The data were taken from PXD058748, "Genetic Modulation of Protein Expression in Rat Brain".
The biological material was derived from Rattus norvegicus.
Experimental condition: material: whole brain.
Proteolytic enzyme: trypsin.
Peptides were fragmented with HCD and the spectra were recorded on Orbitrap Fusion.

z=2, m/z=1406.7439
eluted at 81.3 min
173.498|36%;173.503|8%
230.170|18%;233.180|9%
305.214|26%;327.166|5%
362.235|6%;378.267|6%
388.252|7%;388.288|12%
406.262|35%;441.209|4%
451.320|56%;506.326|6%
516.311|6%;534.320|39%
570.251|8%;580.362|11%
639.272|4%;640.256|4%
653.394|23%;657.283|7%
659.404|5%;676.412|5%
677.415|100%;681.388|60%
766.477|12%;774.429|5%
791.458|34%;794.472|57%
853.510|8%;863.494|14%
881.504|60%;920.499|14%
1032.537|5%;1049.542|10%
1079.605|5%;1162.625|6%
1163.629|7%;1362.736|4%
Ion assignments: 677.42 y3 | 681.39 b3 | 881.50 b5 | 794.47 b4 | 451.32 y1 | 534.32 b2 | 406.26 b1 | 791.46 y4 | 305.21 cleaved tag | 653.39 a3 | 920.50 y5 | 863.49 b5-18 | 766.48 a4 | 580.36 y2 | 1049.54 y6 | 853.51 a5 | 570.25 internal-PTQNE | 1163.63 y7 isotope | 657.28 internal-PTQNES | 1162.63 y7 | 516.31 b2-18 | 506.33 a2 | 378.27 a1 | 774.43 y4-17 | 659.40 y3-18 | 1079.61 b7 | 327.17 internal-PTQ | 1362.74 y9 | 441.21 internal-PTQN
Shortlist:
1. (+304.21)-TQFLSPTQNESLLEENPEK(+304.21), 99%
Precursor error: -2.0 ppm; Matched intensity: 85%; Backbone bonds with an ion: 14 of 18; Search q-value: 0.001